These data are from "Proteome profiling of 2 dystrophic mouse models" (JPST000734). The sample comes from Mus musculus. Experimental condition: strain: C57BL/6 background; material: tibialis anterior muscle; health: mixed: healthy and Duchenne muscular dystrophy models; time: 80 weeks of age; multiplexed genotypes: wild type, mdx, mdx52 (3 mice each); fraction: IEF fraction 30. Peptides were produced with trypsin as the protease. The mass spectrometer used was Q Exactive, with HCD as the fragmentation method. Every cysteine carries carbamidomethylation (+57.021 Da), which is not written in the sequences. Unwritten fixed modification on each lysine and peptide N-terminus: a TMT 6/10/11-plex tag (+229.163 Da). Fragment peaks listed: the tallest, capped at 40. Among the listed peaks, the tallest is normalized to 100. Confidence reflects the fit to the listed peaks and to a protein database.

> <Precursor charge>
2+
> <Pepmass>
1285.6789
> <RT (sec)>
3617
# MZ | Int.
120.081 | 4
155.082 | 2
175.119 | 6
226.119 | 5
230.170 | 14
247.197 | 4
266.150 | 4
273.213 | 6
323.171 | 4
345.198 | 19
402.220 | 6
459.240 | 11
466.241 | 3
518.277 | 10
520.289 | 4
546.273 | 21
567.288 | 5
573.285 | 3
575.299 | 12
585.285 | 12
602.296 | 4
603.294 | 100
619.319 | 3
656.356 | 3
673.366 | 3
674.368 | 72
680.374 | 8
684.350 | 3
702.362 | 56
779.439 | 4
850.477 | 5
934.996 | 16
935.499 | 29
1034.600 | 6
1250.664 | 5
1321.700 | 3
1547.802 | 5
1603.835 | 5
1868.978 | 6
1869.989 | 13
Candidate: DGGSGVPPAGPGAASEALAVLTSFGR
Estimated confidence: 99%
Explained intensity: 93%; Bond coverage: 16 of 25; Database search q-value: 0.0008; Taxon: Mus musculus; Observed mass: 2569.343 Da; Order not shown by the fragments: P7-A9, G10-A13, S15-E16, A17-L18, S23-G25
Marked peaks:
120.08 immonium F
155.08 int. GP
175.12 y1
226.12 int. PAG
230.17 cleaved tag
266.15 int. PPA
323.17 int. PPAG
345.20 b1
402.22 b2
459.24 b3
466.24 y4
518.28 a4
546.27 b4
567.29 y5
575.30 a5
585.29 b5-H2O
603.29 b5
674.37 a6
680.37 y6
684.35 b6-H2O
702.36 b6
779.44 y7
850.48 y8
935.00 y20++
935.50 y20++ iso1
1034.60 y10
1250.66 y12
1321.70 y13
1603.84 y17
1868.98 y20
1869.99 y20 iso1